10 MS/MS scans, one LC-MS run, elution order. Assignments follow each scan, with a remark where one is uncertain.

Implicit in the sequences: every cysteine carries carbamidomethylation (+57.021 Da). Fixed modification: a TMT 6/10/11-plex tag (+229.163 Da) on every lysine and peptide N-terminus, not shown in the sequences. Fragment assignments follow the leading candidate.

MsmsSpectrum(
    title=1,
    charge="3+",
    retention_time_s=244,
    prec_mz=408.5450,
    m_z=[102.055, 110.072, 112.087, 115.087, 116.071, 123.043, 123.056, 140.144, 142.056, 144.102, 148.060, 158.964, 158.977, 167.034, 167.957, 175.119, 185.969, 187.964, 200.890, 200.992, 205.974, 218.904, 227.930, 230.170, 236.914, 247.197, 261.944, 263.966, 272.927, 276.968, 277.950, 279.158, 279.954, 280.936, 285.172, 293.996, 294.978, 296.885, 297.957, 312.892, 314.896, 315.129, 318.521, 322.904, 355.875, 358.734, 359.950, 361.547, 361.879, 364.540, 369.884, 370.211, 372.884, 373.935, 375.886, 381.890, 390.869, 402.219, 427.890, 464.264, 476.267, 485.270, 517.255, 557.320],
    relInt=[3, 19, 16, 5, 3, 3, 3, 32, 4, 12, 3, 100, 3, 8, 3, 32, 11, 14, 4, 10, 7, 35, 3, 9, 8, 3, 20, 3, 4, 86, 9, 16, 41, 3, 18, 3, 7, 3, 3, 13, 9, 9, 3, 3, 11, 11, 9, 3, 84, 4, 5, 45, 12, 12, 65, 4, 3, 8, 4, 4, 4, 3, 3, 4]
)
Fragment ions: no assignments
Possible peptides: no peptide assigned
Precursor neutral mass: 1222.613 Da

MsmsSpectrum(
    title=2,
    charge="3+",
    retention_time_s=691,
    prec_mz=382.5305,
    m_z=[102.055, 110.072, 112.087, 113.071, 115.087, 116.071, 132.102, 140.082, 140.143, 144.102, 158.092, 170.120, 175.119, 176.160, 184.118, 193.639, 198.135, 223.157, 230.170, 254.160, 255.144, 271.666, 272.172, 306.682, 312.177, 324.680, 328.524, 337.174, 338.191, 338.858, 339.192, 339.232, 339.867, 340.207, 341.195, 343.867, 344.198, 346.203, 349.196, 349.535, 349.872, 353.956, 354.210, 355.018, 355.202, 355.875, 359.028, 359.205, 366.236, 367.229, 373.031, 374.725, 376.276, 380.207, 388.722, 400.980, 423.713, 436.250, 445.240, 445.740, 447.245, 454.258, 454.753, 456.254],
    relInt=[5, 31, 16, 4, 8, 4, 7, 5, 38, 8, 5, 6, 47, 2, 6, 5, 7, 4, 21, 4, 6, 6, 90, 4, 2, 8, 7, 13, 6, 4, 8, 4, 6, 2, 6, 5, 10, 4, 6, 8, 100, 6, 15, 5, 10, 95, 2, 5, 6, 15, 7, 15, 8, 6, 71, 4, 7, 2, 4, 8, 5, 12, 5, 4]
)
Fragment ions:
m/z 175.119: y1+ +R
m/z 272.172: y2+ +P
m/z 367.229: b1+ +H
m/z 184.118: b1++
m/z 454.258: b2+ +S
m/z 354.210: b4++ +PR
m/z 158.092: y1-NH3+
m/z 254.160: y2-H2O+
m/z 255.144: y2-NH3+
m/z 341.195: y3-H3PO4+
m/z 436.250: b2-H2O+
m/z 388.722: b5-H3PO4++
m/z 339.232: a1+
m/z 349.872: p-H3PO4+++
m/z 110.072: Imm-H
m/z 112.087: Imm-R-NH3
m/z 230.170: whole tag
Possible peptides:
1. HSPRS(ph)PR	toss-up, 55%
2. none of these	toss-up, 45%
Precursor neutral mass: 1144.570 Da

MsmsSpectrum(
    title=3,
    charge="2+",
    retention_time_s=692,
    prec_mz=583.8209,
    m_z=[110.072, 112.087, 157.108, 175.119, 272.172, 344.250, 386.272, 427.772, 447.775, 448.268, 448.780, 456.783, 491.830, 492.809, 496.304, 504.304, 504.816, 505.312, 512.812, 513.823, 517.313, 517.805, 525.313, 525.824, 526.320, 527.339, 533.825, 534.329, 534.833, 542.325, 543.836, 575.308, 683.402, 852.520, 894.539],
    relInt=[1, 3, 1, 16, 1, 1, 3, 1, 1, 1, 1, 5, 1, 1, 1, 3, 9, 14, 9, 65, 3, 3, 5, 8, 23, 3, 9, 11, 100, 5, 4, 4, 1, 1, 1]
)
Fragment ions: no assignments
Possible peptides: unassigned
Precursor neutral mass: 1165.627 Da

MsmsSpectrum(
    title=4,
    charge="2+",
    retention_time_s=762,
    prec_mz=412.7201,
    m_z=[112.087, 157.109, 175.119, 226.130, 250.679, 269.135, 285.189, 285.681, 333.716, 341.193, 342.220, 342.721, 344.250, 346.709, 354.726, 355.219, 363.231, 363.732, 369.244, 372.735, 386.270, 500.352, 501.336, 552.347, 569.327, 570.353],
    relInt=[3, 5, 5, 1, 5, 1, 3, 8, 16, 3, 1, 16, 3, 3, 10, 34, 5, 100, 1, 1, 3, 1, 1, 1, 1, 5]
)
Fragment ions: no assignments
Possible peptides: unassigned
Precursor neutral mass: 823.426 Da

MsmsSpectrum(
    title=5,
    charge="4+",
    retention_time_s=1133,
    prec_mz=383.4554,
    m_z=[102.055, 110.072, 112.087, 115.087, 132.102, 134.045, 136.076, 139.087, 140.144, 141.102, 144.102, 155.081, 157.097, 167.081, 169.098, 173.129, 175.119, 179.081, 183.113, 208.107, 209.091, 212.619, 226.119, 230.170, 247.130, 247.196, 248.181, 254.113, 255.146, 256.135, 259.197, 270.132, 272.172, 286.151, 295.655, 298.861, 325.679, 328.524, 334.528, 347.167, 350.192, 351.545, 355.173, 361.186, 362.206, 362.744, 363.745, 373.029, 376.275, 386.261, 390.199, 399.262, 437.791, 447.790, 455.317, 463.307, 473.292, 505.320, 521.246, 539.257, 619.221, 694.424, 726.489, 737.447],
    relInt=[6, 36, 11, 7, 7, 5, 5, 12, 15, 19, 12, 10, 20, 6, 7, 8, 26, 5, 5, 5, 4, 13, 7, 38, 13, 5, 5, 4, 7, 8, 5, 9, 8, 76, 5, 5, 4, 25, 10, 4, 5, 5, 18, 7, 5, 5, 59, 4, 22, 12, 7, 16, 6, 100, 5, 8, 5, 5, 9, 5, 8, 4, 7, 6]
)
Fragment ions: no assignments
Possible peptides: no confident match
Precursor neutral mass: 1529.792 Da

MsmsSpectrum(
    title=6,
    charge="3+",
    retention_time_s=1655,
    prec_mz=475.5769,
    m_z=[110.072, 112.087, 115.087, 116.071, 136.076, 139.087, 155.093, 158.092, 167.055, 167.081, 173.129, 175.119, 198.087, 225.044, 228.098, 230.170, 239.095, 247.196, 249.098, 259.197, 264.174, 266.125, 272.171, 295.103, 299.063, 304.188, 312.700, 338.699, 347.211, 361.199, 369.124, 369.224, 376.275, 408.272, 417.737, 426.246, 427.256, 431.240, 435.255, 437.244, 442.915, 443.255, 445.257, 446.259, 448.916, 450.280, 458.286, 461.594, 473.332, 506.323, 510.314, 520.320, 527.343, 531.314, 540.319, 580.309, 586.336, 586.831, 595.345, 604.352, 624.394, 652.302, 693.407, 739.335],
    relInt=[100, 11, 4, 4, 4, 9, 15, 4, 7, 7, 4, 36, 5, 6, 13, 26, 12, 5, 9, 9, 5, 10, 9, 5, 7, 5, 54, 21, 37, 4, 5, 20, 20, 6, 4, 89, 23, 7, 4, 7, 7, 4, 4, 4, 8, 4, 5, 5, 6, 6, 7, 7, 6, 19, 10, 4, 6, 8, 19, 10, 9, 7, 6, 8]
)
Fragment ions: no assignments
Possible peptides: no reliable match
Precursor neutral mass: 1423.709 Da

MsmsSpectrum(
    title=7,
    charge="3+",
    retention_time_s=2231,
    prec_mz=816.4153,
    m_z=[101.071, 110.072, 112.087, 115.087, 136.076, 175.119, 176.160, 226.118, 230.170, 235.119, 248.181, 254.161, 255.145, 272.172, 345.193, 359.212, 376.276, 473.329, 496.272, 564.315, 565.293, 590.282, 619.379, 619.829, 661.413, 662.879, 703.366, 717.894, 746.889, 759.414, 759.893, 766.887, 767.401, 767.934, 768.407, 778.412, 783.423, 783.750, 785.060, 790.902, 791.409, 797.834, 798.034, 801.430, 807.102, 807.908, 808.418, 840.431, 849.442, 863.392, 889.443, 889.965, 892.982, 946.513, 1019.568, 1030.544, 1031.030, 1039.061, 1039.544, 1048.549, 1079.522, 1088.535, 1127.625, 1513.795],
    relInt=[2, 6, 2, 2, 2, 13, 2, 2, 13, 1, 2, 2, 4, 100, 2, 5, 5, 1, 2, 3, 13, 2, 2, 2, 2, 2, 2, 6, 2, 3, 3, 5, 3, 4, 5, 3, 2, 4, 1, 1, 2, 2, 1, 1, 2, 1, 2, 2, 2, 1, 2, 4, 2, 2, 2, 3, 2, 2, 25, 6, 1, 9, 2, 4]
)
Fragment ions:
m/z 175.119: y1+ +R
m/z 272.172: y2+ +P
m/z 892.982: y14++
m/z 359.212: b1+ +E
m/z 496.272: b2+ +H
m/z 1031.030: b14++
m/z 1088.535: b15++ +D
m/z 254.161: y2-H2O+
m/z 255.145: y2-NH3+
m/z 619.379: y9-H2O++
m/z 565.293: b3-H3PO4+
m/z 790.902: b10-H3PO4++
m/z 840.431: b11-H3PO4++
m/z 889.965: b12-H3PO4++
m/z 946.513: b13-H3PO4++
m/z 1039.544: b15-H3PO4++
m/z 1079.522: b15-H2O++
m/z 783.750: p-H3PO4+++
m/z 110.072: Imm-H
m/z 112.087: Imm-R-NH3
m/z 230.170: whole tag
m/z 791.409: b10-H3PO4++ isotope
Possible peptides:
1. EHS(ph)PSESEKEVVIADPR	very likely, 95%
Mass error: +3.8 ppm
Precursor neutral mass: 2446.224 Da

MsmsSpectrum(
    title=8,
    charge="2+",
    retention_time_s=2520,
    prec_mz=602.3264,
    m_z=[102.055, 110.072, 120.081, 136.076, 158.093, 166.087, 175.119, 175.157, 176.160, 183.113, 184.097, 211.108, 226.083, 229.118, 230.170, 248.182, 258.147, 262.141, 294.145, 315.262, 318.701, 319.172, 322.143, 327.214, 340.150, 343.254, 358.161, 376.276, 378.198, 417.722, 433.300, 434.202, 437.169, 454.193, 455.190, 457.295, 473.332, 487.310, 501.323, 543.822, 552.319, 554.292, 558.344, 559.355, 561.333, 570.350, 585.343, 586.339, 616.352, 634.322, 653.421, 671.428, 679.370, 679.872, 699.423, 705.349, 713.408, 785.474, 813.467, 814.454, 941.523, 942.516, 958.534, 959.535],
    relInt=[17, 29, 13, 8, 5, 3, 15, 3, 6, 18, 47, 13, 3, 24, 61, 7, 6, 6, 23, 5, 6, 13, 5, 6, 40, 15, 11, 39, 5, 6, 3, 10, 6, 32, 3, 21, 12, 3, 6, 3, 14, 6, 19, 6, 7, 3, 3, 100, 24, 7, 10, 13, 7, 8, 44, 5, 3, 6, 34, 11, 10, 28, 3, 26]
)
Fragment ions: no assignments
Possible peptides: no peptide assigned
Precursor neutral mass: 1202.638 Da

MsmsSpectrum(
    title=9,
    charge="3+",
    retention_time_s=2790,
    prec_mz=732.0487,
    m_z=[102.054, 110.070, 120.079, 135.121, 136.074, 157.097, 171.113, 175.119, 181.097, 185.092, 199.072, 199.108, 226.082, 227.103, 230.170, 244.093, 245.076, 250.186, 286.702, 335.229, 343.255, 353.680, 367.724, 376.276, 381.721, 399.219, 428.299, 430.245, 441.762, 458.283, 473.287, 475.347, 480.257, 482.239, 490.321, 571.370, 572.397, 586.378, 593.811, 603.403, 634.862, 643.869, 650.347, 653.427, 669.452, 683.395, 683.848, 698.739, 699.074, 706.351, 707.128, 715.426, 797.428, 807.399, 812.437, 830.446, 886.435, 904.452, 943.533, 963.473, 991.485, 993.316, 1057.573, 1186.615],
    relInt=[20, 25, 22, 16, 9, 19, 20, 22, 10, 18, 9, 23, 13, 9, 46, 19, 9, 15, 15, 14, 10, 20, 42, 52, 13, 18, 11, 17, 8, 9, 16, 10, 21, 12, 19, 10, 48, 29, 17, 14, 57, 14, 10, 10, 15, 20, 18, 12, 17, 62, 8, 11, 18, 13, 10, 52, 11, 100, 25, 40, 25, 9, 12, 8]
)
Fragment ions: no assignments
Possible peptides: unassigned
Precursor neutral mass: 2193.124 Da

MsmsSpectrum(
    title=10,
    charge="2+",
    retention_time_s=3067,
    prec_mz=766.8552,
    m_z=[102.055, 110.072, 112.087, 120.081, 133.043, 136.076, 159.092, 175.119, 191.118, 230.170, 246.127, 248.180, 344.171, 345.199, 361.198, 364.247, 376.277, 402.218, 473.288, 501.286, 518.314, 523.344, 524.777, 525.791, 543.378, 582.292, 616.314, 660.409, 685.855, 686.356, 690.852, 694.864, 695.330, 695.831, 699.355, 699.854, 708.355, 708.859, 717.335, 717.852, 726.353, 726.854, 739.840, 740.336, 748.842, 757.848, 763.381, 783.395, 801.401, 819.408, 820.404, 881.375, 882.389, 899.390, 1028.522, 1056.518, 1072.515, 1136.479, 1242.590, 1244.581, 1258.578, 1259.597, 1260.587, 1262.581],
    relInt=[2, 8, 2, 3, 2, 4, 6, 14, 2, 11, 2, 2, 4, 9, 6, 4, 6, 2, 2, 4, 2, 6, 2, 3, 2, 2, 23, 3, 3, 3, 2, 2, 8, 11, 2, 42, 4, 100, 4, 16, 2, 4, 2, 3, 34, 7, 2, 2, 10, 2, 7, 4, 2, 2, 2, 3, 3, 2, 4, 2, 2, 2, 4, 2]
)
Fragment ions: no assignments
Possible peptides: no confident match
Precursor neutral mass: 1531.696 Da

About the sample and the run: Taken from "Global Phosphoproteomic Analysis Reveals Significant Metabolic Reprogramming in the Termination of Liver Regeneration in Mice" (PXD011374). Source species: Mus musculus. The study maps protein phosphorylation in mouse liver at day 5 after partial hepatectomy, the termination phase of liver regeneration. It compares this with control liver. Samples were TMT-labelled and pooled, fractionated by high-pH reverse-phase chromatography, and phosphopeptides were enriched before LC-MS/MS. Conditions of this sample: material: liver; extract: phosphopeptides (IMAC enrichment). Proteins were subjected to digestion with trypsin. The peptide ions were fragmented by HCD; the mass spectrometer was Q Exactive Plus.